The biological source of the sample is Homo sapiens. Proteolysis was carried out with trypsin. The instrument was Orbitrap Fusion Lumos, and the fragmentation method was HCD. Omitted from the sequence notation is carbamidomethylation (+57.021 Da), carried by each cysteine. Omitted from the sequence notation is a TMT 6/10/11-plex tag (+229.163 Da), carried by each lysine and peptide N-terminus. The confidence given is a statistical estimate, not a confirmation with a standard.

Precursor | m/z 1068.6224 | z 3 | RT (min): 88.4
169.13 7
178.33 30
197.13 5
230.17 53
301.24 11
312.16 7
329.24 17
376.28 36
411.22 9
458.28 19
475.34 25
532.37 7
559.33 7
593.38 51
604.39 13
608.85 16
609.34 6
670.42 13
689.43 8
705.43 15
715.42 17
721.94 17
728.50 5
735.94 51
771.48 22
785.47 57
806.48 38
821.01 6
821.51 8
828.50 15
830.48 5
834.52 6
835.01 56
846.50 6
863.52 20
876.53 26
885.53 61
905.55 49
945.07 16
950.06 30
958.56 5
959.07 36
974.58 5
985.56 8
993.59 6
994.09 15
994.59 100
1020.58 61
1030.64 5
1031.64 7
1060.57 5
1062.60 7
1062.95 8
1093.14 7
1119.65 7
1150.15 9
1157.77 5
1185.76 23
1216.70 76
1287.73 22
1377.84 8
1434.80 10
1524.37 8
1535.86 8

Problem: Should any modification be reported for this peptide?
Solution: Reportable modification: yes; deamidation on N18.

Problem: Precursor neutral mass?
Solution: Applying (m/z − 1.00728) × 3 yields 3202.845 Da.

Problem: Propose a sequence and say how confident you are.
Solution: VETGVLKPGMVVTFAPVN(deam)VTTEVK (prob. 0.99)

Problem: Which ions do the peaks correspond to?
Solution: 169.13 = internal PV-CO, 197.13 = internal PV, 230.17 = intact tag, 301.24 = a1+, 312.16 = internal PVN(deam), 329.24 = b1+, 376.28 = y1+, 411.22 = internal PVN(deam)V, 458.28 = b2+, 475.34 = y2+, 559.33 = b3+, 593.38 = b7++, 604.39 = y3+, 608.85 = y9++, 670.42 = b9++, 705.43 = y4+, 715.42 = b5+, 735.94 = b10++, 785.47 = b11++, 806.48 = y5+, 828.50 = b6+, 835.01 = b12++, 876.53 = b13-H2O++, 885.53 = b13++, 905.55 = y6+, 950.06 = b14-H2O++, 959.07 = b14++, 994.59 = b15++, 1020.58 = y7+, 1062.95 = precursor-NH3+++, 1119.65 = y8+, 1157.77 = a7+, 1185.76 = b7+, 1216.70 = y9+, 1287.73 = y10+, 1434.80 = y11+, 1535.86 = y12+

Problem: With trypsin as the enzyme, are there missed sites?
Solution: No, none.